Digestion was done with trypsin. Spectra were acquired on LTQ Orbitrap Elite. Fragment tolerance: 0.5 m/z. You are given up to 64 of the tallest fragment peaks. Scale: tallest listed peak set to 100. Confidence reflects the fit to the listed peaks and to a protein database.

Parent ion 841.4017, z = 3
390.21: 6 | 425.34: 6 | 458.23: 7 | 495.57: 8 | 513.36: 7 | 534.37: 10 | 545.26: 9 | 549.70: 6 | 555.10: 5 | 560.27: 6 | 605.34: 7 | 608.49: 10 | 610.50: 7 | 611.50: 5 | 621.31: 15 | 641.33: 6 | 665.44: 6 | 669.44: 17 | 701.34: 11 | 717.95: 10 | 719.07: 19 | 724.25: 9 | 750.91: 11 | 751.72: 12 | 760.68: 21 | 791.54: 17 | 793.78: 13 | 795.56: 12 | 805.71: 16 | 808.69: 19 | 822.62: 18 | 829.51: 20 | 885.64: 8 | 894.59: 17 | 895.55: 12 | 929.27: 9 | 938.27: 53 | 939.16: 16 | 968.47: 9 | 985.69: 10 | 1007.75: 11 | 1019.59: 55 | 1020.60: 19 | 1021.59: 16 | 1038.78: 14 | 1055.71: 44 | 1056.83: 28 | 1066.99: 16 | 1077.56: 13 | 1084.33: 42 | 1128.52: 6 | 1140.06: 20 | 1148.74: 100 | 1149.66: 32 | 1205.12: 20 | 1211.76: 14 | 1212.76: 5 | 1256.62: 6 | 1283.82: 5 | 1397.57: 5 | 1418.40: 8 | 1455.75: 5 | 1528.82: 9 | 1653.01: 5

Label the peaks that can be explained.
560.27 -> y4 | 608.49 -> y10-H2O++ | 750.91 -> y12++ | 751.72 -> b13++ | 808.69 -> y13++ | 885.64 -> y15-H2O++ | 894.59 -> y15++ | 938.27 -> y16++ | 1019.59 -> y17++ | 1084.33 -> y18++ | 1148.74 -> y19++ | 1205.12 -> y20++

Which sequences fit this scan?
LLEEYSGDDTR[+10.0083]NVEETTEYLK[+8.0142]
Match confidence: 99%

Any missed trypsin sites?
None present.

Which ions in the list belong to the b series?
b13.

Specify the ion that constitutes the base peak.
m/z 1148.74, ion y19++, the last 19 residues (EEYSGDDTRNVEETTEYLK), charge 2+.